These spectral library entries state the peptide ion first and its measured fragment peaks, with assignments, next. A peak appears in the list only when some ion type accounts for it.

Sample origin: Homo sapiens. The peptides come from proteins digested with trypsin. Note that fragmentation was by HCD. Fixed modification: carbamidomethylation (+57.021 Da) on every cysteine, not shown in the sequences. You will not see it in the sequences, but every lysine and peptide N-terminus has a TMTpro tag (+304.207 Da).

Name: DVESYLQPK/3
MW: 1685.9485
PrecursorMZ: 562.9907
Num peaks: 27
136.075 864 imm(Y)
223.107 39 int. SY-CO
242.149 55 int. LQ
249.159 30 int. YL-CO
251.102 14 int. SY
274.689 186 y(2)^2+
277.154 12 int. YL
305.213 64 cleaved tag
420.240 223 b(1)
451.318 325 y(1)
491.313 29 a(2)
519.308 172 b(2)
548.371 999 y(2)
620.356 36 a(3)
648.350 306 b(3)
658.419 46 y(3)-H2O
659.402 121 y(3)-NH3
676.428 26 y(3)
707.387 65 a(4)
717.371 447 b(4)-H2O
735.382 604 b(4)
870.450 170 a(5)
880.434 180 b(5)-H2O
898.445 387 b(5)
983.530 17 a(6)
1011.529 103 b(6)
1139.587 22 b(7)
Confidence: very high

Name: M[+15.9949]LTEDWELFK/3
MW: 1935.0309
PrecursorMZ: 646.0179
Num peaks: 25
120.080 464 imm(F)
159.091 925 imm(W)
197.128 38 int. LT-H2O
215.138 69 int. LT
231.097 30 int. TE
299.697 39 y(2)^2+
305.213 183 cleaved tag
316.128 55 int. WE
451.318 999 y(1)
452.247 208 b(1)
501.335 42 b(2)-CH4SO
537.337 38 a(2)
565.332 154 b(2)
598.386 765 y(2)
602.381 61 b(3)-CH4SO
666.381 117 b(3)
711.469 233 y(3)
731.425 37 b(4)-CH4SO
795.421 171 b(4)
840.513 53 y(4)
846.451 196 b(5)-CH4SO
910.447 606 b(5)
1096.519 117 b(6)
1161.573 61 b(7)-CH4SO
1225.573 95 b(7)
Confidence: very high

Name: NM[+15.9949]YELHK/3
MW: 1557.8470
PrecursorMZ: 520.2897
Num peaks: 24
136.075 680 imm(Y)
223.155 54 int. LH-CO
251.149 69 int. LH
293.112 43 int. YE
294.693 610 y(2)^2+
305.213 245 cleaved tag
351.235 124 y(3)^2+
391.262 130 a(1)
419.256 646 b(1)
451.318 999 y(1)
498.955 486 p-CH4SO^3+
502.293 300 b(2)-CH4SO
566.291 414 b(2)
588.377 731 y(2)
665.356 165 b(3)-CH4SO
701.362 126 a(3)
701.460 184 y(3)
729.354 164 b(3)
794.397 451 b(4)-CH4SO
830.400 43 a(4)
830.503 54 y(4)
858.396 278 b(4)
907.482 252 b(5)-CH4SO
971.480 128 b(5)
Confidence: very high